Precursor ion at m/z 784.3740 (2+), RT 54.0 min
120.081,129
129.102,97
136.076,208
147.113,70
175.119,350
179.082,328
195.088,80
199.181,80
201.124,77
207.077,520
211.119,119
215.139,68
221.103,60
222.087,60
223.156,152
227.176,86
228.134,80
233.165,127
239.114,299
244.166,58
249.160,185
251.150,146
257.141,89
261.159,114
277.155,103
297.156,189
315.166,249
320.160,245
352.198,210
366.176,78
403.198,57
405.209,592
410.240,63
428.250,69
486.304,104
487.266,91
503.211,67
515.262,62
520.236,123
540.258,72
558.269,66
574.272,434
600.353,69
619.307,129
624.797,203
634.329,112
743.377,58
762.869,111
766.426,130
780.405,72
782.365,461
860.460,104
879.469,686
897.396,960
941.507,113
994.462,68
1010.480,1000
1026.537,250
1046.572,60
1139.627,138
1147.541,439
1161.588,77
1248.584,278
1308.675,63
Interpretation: [Carbamyl]-YLTHLDYVDTER, 99%
PTMs: carbamylation on the N-terminus
Formula: C69H102N18O24
Calculated monoisotopic mass: 1566.7314 Da
Precursor error: +1.3 ppm
Matched intensity: 64%
Bonds covered: 10 of 11
Organism: Homo sapiens
Order taken from the database: T10-E11
Fragment annotation:
1010.480,y8
897.396,y7
405.209,y3
207.077,b1
782.365,y6
1147.541,y9
574.272,y9++
175.119,y1
179.082,a1
239.114,TH internal
1248.584,y10
320.160,b2
352.198,LTH internal
136.076,immonium Y
624.797,y10++
223.156,HL-CO internal
251.150,HL internal
619.307,y5
520.236,y4
211.119,TH-CO internal
366.176,HLD internal
540.258,b4-H2O
215.139,LT internal
503.211,y4-NH3
558.269,b4
221.103,TH-H2O internal
403.198,b3-H2O

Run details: Sample source (organism): Homo sapiens. Peptide fragmentation: HCD.